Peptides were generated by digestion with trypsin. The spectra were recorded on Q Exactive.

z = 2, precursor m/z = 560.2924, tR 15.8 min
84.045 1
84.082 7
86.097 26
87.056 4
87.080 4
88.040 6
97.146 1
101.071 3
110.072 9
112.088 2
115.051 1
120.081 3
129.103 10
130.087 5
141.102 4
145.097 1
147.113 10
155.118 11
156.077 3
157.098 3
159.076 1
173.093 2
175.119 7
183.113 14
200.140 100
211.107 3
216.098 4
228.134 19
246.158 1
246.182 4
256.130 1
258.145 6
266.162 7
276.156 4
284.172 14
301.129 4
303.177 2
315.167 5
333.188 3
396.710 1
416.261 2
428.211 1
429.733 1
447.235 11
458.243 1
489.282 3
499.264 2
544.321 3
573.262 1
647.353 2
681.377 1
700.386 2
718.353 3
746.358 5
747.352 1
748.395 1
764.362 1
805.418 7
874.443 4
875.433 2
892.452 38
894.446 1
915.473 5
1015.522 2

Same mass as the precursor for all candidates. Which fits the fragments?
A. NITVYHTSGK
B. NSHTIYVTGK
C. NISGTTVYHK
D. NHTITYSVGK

The answer is C. Matched b and y ions: 3 for A, 1 for B, 9 for C and 1 for D.

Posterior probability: 0.99
Peak labels:
* 84.082 = imm K-NH3
* 86.097 = imm L/I
* 87.056 = a1
* 110.072 = imm H
* 129.103 = y1-H2O
* 130.087 = y1-NH3
* 147.113 = y1
* 159.076 = GT internal
* 200.140 = a2
* 211.107 = b2-NH3
* 228.134 = b2
* 258.145 = ISG internal
* 266.162 = y2-H2O
* 284.172 = y2
* 301.129 = YH internal
* 315.167 = b3
* 447.235 = y3
* 647.353 = y5
* 748.395 = y6
* 805.418 = y7
* 874.443 = y8-H2O
* 875.433 = y8-NH3
* 892.452 = y8